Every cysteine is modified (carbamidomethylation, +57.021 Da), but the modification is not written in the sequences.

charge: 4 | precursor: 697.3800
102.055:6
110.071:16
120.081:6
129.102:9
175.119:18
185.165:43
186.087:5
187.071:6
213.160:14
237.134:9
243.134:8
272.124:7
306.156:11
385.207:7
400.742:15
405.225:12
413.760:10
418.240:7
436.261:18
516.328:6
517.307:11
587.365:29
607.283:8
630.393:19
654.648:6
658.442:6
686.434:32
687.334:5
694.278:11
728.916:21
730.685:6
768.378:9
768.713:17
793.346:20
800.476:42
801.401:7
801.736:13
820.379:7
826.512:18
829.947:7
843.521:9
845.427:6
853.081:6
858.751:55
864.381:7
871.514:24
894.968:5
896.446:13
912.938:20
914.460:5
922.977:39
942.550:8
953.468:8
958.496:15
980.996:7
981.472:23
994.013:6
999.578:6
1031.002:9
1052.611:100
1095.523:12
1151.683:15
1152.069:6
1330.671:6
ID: FRVLAVNAAGESDPAHVPEPVLVKDR, high
Modified residues: none
Molecular formula: C124H200N36O37
Monoisotopic mass: 2785.4875 Da
Precursor error: +1.2 ppm
Bonds covered: 16 of 25
Measured neutral mass: 2785.491 Da
Ions assigned: 1052.61 (y_9), 185.17 (internal VL-CO), 800.48 (b_7), 922.98 (y_17²⁺), 686.43 (b_6), 587.37 (b_5), 871.51 (b_8), 728.92 (y_13²⁺), 630.39 (y_5), 826.51 (y_7), 436.26 (b_8²⁺), 175.12 (y_1), 110.07 (immonium H), 1151.68 (y_10), 958.50 (y_18²⁺), 400.74 (b_7²⁺), 213.16 (internal VL), 405.23 (internal PAHV), 517.31 (y_4), 306.16 (internal PAH), 413.76 (y_7²⁺), 843.52 (a_8), 237.13 (internal HV), 942.55 (b_9), 981.00 (b_19²⁺), 418.24 (y_3), 829.95 (y_15²⁺), 1330.67 (b_13), 120.08 (immonium F), 516.33 (b_4), 102.06 (immonium E), 658.44 (a_6), 187.07 (internal GE), 994.01 (y_19²⁺), 999.58 (b_10), 914.46 (y_17-NH3²⁺), 186.09 (internal NA)

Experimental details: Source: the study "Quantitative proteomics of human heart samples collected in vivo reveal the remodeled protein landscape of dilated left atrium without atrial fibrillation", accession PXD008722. This one is from Homo sapiens. Experimental condition: material: right atrium biopsy; clinical group: mitral valve regurgitation; fraction: 10. Proteins were digested with trypsin. Fragment spectra were generated by HCD and measured on Q Exactive.